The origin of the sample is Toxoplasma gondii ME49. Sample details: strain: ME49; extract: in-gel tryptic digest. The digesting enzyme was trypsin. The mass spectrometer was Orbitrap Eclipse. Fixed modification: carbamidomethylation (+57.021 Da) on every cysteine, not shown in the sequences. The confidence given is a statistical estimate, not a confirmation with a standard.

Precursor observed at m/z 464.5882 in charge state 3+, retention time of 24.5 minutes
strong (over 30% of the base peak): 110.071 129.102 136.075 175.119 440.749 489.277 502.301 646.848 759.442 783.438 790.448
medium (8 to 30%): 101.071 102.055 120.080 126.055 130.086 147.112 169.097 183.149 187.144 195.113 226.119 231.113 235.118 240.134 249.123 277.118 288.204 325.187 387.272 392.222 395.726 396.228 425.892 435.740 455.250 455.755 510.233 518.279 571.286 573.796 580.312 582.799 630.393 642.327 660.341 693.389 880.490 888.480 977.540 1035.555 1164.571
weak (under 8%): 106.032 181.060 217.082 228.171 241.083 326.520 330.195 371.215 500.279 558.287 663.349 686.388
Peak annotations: 175.119 = y1 | 288.204 = y2 | 387.272 = y3 | 502.301 = y4 | 630.393 = y5 | 759.442 = y6 | 888.480 = y7 | 1035.555 = y8 | 518.279 = y8^2 | 582.799 = y9^2 | 646.848 = y10^2 | 228.171 = b2 | 371.215 = y6-H2O^2 | 435.740 = y7-H2O^2 | 573.796 = y9-H2O^2 | 102.055 = imm(E) | 120.080 = imm(F)
Best match: VKEFEEKDVIR 99%
Elemental formula: C62H102N16O20
Calculated mass: 1390.7456 Da
Precursor mass error: -2.1 ppm
Intensity explained: 31%
Cleavages seen: 10 of 10
Protein: Regulator of chromosome condensation RCC1 (TGME49_213900, A0A125YSM6)
Residues: 379-389
Species: Toxoplasma gondii
Order taken from the database: none